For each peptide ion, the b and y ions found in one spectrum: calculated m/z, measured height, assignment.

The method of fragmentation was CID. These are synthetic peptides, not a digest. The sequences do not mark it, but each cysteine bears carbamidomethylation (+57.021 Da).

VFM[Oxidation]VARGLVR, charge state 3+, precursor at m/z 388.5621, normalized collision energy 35
175.119 17 y1
194.139 2 y3^2+
247.144 144 b2
274.187 12 y2
300.701 16 y5^2+
336.219 71 y6^2+
360.697 53 b6^2+
385.753 1 y7^2+
389.207 1 b7^2+
394.180 12 b3
444.293 40 y4
459.271 999 y8^2+
493.248 6 b4
495.284 5 b9^2+
532.805 907 y9^2+
564.285 4 b5
671.431 1 y6
777.408 1 b7
890.492 1 b8

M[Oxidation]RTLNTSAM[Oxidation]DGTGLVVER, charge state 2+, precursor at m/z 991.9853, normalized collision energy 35
304.144 2 b2
304.162 2 y2
403.230 18 y3
502.298 13 y4
518.276 6 b4
546.771 4 y10^2+
577.252 3 b10^2+
582.290 8 y11^2+
615.382 15 y5
632.318 18 b5
656.287 1 b12^2+
672.404 12 y6
676.330 7 y13^2+
733.351 27 y14^2+
733.366 27 b6
741.340 1 b14^2+
773.452 5 y7
789.893 10 y15^2+
820.398 21 b7
830.473 999 y8
840.408 12 b16^2+
840.417 12 y16^2+
891.435 9 b8
904.930 3 b17^2+
918.468 72 y17^2+
945.500 54 y9
1038.471 19 b9
1092.535 11 y10
1153.498 490 b10
1163.573 21 y11
1210.519 12 b11
1250.604 17 y12
1311.567 16 b12
1351.652 15 y13
1368.588 4 b13
1465.695 6 y14
1578.779 10 y15
1580.741 12 b15
1679.809 16 b16
1679.827 16 y16
1808.852 36 b17

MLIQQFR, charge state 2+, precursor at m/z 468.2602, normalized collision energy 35
175.119 135 y1
245.132 450 b2
289.656 26 y4^2+
322.187 176 y2
346.198 268 y5^2+
358.216 159 b3
402.740 52 y6^2+
450.246 804 y3
486.274 79 b4
578.305 577 y4
614.333 67 b5
691.389 999 y5
761.401 74 b6
804.473 119 y6

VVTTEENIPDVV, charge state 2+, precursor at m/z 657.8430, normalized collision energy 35
199.144 5 b2
217.155 22 y2
300.192 24 b3
332.182 8 y3
401.239 12 b4
429.234 820 y4
530.282 25 b5
542.318 129 y5
773.368 36 b7
785.404 48 y7
886.452 999 b8
914.447 10 y8
983.504 2 b9
1015.494 21 y9
1098.531 153 b10
1197.600 39 b11

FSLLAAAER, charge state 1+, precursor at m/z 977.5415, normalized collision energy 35
304.162 164 y2
348.192 250 b3
375.199 411 y3
446.236 629 y4
461.276 222 b4
517.273 742 y5
532.313 445 b5
603.350 999 b6
630.357 663 y6
674.387 576 b7
743.441 905 y7
803.430 481 b8
830.473 581 y8

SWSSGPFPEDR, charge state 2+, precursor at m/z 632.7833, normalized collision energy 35
274.119 413 b2
290.146 52 y2
332.158 6 y5^2+
361.151 81 b3
380.685 66 y6^2+
409.196 47 y7^2+
419.188 25 y3
448.183 37 b4
496.228 159 y9^2+
505.204 116 b5
516.241 692 y4
589.267 56 y10^2+
602.257 20 b6
663.310 37 y5
749.325 195 b7
760.362 648 y6
817.384 488 y7
846.378 12 b8
904.416 410 y8
975.421 48 b9
991.448 999 y9
1090.448 38 b10

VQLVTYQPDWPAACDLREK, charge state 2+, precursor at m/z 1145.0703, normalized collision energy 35
341.218 31 b3
432.257 8 y3
440.287 33 b4
530.266 5 y9^2+
541.334 22 b5
545.341 122 y4
623.306 8 y10^2+
660.367 30 y5
680.819 2 y11^2+
704.398 100 b6
729.346 29 y12^2+
793.375 9 y13^2+
820.398 67 y6
832.456 173 b7
874.907 21 y14^2+
891.435 68 y7
925.431 112 y15^2+
929.509 9 b8
962.472 49 y8
974.965 90 y16^2+
1007.496 4 b17^2+
1044.536 95 b9
1059.525 477 y9
1072.017 18 b18^2+
1095.536 20 y18^2+
1230.615 54 b10
1245.604 999 y10
1327.668 6 b11
1360.631 46 y11
1398.705 9 b12
1457.684 994 y12
1469.742 13 b13
1585.743 128 y13
1629.773 6 b14
1744.800 29 b15
1748.806 102 y14
1849.854 136 y15
1857.884 7 b16
1948.922 22 y16